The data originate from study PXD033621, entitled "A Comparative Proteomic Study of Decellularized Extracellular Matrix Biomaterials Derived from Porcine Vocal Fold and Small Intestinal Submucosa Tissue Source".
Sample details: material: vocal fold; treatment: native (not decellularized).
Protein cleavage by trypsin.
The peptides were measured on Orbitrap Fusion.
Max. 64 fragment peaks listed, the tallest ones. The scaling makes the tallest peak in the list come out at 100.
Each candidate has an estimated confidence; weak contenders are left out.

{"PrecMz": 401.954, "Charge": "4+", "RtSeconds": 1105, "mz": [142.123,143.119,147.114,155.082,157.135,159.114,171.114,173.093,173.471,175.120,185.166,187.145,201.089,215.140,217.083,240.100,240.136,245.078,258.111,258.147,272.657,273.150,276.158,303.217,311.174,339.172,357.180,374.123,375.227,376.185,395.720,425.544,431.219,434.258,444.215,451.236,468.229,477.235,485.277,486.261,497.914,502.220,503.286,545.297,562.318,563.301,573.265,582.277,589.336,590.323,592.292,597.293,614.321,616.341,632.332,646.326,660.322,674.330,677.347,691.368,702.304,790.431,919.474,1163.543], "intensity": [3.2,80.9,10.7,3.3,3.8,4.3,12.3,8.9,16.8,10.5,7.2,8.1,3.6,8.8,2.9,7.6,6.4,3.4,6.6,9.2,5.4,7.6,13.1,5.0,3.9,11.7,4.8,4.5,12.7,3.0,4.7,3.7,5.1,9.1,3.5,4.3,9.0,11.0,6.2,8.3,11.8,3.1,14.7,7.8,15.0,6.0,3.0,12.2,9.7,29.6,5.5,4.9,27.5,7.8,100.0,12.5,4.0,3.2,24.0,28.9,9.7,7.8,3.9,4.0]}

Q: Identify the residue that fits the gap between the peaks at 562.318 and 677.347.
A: The observed gap, 115.029, agrees with the residue mass of aspartate (D), 115.027.

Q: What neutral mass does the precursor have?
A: The neutral mass is 1603.787 Da, from (m/z − 1.00728) × 4.

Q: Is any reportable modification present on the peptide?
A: None to report.

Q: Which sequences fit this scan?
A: IAEKDEEIDQMKR, confident

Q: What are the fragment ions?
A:
| m/z | ion |
|---|---|
| 677.347 | y5 |
| 562.318 | y4 |
| 646.326 | y10²⁺ |
| 582.277 | y9²⁺ |
| 497.914 | y12³⁺ |
| 175.120 | y1 |
| 434.258 | y3 |
| 545.297 | y4-NH3 |
| 790.431 | y6 |
| 273.150 | y4-NH3²⁺ |
| 431.219 | y10³⁺ |
| 303.217 | y2 |
| 357.180 | int. IDQ |
| 395.720 | y6²⁺ |
| 374.123 | int. DEE |
| 451.236 | y7-H2O²⁺ |
| 660.322 | y5-NH3 |
| 1163.543 | y9 |
| 919.474 | y7 |
| 157.135 | a2 |
| 444.215 | int. AEKD |
| 502.220 | int. EKDE |

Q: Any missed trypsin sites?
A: The peptide has 2, after K4 and K12.

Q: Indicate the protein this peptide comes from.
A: Myosin-4 (MYH4, Q9TV62), residues 1578 to 1590; the same sequence is also encoded elsewhere (other genes: 4).